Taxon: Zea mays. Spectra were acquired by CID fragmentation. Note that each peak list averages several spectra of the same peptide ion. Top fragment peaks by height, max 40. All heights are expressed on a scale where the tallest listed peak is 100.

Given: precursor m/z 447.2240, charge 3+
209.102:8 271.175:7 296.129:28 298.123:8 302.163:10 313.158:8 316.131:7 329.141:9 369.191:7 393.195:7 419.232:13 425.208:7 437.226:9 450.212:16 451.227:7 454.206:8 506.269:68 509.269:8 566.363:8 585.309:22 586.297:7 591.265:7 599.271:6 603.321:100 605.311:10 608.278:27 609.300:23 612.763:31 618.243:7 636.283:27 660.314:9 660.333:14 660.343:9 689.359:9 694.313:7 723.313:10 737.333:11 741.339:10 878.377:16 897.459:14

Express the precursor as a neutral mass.
Neutral mass: 1338.650 Da; formula: (m/z − 1.00728) × 3.

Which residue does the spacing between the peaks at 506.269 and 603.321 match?
A gap of 97.052 fits proline (P), residue mass 97.053.

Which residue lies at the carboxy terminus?
R = arginine.

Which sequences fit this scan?
SAHPGWTPSMIR
Estimated probability: 99%

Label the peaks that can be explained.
{"209.102": "internal AH", "271.175": "y2-NH3+", "296.129": "b3+", "298.123": "internal PSM-H2O", "302.163": "y5++", "316.131": "internal PSM", "393.195": "b4+", "419.232": "y3+", "437.226": "y7-NH3++", "450.212": "b5+", "506.269": "y4+", "585.309": "y5-H2O+", "586.297": "y5-NH3+", "603.321": "y5+", "636.283": "b6+", "737.333": "b7+"}

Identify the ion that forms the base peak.
The ion y5+ gives the peak at m/z 603.321; it corresponds to the last 5 residues (PSMIR), charge 1+.

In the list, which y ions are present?
y3, y4 and y5.

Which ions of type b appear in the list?
b3, b4, b5, b6 and b7.

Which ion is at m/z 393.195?
At m/z 393.195 the ion is b4+, which denotes the first 4 residues (SAHP), charge 1+.